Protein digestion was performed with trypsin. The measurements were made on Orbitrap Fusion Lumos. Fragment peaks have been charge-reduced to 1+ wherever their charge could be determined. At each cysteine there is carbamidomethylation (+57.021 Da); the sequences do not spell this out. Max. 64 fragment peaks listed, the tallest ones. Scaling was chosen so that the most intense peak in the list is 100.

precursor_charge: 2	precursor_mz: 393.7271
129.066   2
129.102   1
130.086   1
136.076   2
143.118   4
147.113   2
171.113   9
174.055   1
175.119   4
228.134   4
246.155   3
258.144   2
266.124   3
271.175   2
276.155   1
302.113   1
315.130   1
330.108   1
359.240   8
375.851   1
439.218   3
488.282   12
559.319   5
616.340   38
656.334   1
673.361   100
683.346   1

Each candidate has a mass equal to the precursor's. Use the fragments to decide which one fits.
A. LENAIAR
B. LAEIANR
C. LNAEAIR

Best fit: C
Matched b and y ion counts: 4 for A, 2 for B and 6 for C.

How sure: near certain, 98%
Annotated peaks:
175.12 → y1
228.13 → b2
271.18 → a3
315.13 → int(NAE)
359.24 → y3
488.28 → y4
559.32 → y5
656.33 → y6-NH3
673.36 → y6